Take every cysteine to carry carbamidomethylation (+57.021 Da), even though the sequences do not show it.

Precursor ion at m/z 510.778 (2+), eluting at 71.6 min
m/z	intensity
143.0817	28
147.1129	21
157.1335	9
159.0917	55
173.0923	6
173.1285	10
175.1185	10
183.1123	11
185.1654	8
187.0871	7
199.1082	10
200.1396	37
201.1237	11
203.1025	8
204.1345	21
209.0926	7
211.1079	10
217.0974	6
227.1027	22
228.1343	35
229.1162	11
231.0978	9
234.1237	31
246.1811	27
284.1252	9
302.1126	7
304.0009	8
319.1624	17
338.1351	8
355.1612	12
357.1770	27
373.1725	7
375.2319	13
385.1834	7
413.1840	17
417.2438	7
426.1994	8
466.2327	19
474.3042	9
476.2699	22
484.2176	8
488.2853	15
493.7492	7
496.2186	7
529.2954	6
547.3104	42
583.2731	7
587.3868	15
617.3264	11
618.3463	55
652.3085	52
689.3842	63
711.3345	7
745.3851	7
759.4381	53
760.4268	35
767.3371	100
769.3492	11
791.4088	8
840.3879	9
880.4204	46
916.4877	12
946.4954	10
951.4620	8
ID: NFGDLVSIR [0.90]
Modified residues: none | Monoisotopic mass: 1019.5400 Da | Share of listed intensity explained: 11% | Bond coverage: 5 of 8 | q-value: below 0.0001 | Organism: Bos taurus | Order taken from the database: N1-F2, G3-D4, S7-I8
Identified fragments:
y1: 175.1185
y3: 375.2319
y4: 474.3042
y5: 587.3868
y7: 759.4381
b3-NH3: 302.1126
a2: 234.1237
Likely interfering peptide: AAIDWFDGK, charge 2, m/z 511.75; its peaks: b2 143.0817, y1 147.1129, y2 204.1345, y3 319.1624, y4 466.2327, y5 652.3085, y6 767.3371, y7 880.4204, y8 951.4620

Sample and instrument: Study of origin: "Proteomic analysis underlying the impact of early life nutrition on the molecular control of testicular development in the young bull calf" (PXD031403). The sample under study is from Bos taurus. Experimental condition: material: testes parenchyma. Cleavage enzyme: trypsin. The instrument was Q Exactive, and the fragmentation method was HCD.